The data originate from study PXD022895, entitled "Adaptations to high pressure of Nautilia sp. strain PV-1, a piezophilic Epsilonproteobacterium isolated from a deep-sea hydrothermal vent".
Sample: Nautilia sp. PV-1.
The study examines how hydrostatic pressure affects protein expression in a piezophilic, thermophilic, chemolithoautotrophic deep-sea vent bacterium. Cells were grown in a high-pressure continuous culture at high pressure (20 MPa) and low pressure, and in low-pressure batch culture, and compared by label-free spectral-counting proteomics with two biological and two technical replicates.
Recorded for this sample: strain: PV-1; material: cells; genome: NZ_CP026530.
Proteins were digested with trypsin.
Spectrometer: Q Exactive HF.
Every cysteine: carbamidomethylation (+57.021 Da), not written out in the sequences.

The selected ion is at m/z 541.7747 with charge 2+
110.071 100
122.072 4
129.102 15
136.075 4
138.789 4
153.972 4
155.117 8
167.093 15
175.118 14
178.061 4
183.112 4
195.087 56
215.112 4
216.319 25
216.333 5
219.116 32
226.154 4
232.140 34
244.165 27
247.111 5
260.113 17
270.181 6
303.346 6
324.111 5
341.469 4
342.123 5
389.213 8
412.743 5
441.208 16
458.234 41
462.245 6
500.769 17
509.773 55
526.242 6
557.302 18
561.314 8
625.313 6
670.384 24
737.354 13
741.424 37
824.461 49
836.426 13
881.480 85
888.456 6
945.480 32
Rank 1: HGM[Oxidation]ALVPEGR
Confidence: high
Molecular formula: C45H75N15O14S
Precursor error: +0.9 ppm
Cleavages seen: 8 of 9
Fragment ions: 110.071 (imm. H), 881.480 (y9-CH4SO), 195.087 (b2), 509.773 (parent-CH4SO++), 824.461 (y8-CH4SO), 458.234 (y4), 741.424 (y7), 232.140 (y2), 945.480 (y9), 670.384 (y6), 557.302 (y5), 441.208 (y4-NH3), 167.093 (a2), 175.118 (y1), 561.314 (b6-CH4SO), 625.313 (b6), 462.245 (b5-CH4SO), 526.242 (b5), 888.456 (y8), 324.111 (b3-H2O), 342.123 (b3), 215.112 (y2-NH3)